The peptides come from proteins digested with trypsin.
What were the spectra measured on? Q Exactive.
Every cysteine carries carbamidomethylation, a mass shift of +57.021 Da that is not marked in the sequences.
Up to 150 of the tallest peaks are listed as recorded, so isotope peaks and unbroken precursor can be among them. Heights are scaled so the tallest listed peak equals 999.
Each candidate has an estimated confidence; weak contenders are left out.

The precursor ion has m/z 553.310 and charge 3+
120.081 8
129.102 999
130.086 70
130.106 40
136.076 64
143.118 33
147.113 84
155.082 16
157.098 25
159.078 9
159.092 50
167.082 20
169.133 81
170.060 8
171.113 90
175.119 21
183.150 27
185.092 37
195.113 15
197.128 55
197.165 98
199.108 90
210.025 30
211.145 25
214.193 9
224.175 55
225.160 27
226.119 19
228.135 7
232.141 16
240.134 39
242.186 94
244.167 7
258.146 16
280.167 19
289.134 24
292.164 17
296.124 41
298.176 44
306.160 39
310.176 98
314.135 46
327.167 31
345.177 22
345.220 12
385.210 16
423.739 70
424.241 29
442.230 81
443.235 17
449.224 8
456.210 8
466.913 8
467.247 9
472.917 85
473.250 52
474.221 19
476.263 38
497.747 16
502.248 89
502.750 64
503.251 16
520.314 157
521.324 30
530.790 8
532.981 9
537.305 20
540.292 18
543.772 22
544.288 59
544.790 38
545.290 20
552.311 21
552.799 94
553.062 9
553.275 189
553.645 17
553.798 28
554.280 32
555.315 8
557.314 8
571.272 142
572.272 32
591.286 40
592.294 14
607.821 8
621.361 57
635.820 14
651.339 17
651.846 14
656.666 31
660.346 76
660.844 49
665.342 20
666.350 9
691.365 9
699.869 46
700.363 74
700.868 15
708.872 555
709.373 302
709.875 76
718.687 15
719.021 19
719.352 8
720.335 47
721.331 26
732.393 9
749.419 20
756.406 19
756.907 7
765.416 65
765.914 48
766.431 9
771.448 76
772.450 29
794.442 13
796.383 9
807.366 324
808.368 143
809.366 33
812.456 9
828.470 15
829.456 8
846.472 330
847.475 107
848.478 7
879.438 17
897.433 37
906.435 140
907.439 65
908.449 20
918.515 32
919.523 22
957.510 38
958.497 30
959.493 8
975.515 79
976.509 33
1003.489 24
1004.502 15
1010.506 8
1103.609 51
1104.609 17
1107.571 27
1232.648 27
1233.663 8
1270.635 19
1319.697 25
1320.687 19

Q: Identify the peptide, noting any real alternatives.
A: KLPSEKEPQTPLYK (high, 99%)

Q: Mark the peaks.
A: 129.102 y1-H2O, 130.086 y1-NH3, 130.106 y1-H2O+i, 136.076 Y immonium, 147.113 y1, 214.193 a2, 224.175 b2-H2O, 225.160 b2-NH3, 242.186 b2, 280.167 int LPS-H2O, 292.164 y2-H2O, 296.124 int PSE-H2O, 298.176 int LPS, 310.176 y2, 314.135 int PSE, 327.167 int PQT, 345.177 int SEK, 423.739 y7²⁺, 424.241 y7²⁺+i, 442.230 int PSEK, 443.235 int PSEK+i, 456.210 int EPQT, 472.917 y12³⁺, 473.250 y12³⁺+i, 474.221 int SEKE, 520.314 y4, 537.305 b5-H2O, 555.315 b5, 571.272 int PSEKE, 572.272 int PSEKE+i, 607.821 y10-H2O²⁺, 621.361 y5, 651.339 y11-H2O²⁺, 651.846 y11-H2O²⁺+i, 660.346 y11²⁺, 660.844 y11²⁺+i, 699.869 y12-H2O²⁺, 700.363 y12-NH3²⁺, 700.868 y12-NH3²⁺+i, 708.872 y12²⁺, 709.373 y12²⁺+i, 709.875 y12²⁺+2i, 732.393 y6-NH3, 749.419 y6, 756.406 b13²⁺, 756.907 b13²⁺+i, 765.416 y13²⁺, 765.914 y13²⁺+i, 794.442 b7-H2O, 812.456 b7, 829.456 precursor²⁺, 846.472 y7, 847.475 y7+i, 848.478 y7+2i, 957.510 y8-H2O, 958.497 y8-NH3, 959.493 y8-NH3+i, 975.515 y8, 1103.609 y9, 1104.609 y9+i, 1232.648 y10